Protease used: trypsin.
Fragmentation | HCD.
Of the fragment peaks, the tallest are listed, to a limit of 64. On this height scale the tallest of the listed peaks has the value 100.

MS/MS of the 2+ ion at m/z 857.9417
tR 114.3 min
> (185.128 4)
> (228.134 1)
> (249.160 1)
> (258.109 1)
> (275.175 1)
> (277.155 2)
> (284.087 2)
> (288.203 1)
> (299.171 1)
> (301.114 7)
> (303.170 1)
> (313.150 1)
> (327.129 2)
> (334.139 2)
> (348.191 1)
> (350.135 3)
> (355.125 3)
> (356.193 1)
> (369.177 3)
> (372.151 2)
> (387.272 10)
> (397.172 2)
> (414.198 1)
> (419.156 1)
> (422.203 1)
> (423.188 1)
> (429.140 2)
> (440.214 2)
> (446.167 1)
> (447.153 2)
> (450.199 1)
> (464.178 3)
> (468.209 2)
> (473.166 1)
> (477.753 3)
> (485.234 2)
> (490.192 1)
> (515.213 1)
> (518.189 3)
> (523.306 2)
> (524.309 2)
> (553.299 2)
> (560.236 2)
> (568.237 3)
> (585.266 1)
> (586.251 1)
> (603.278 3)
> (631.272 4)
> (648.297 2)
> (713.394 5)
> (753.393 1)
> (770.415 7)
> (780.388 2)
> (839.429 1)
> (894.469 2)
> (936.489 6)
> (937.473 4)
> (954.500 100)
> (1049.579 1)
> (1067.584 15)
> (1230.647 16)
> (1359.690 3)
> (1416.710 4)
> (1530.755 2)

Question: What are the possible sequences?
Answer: ALNGEYLPSGPGGDLVR (prob. 99%)

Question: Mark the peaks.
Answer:
* 185.128 = b2
* 228.134 = int. LN
* 249.160 = int. YL-CO
* 277.155 = int. YL
* 299.171 = b3
* 301.114 = int. NGE
* 327.129 = int. PGGD
* 350.135 = int. GEY
* 356.193 = b4
* 387.272 = y3
* 414.198 = int. LNGE
* 440.214 = int. PGGDL
* 464.178 = int. NGEY
* 468.209 = b5-NH3
* 477.753 = y10²⁺
* 485.234 = b5
* 631.272 = b6-NH3
* 648.297 = b6
* 713.394 = y7
* 753.393 = y8-NH3
* 770.415 = y8
* 839.429 = y9-H2O
* 936.489 = y10-H2O
* 937.473 = y10-NH3
* 954.500 = y10
* 1049.579 = y11-H2O
* 1067.584 = y11
* 1230.647 = y12
* 1359.690 = y13
* 1416.710 = y14
* 1530.755 = y15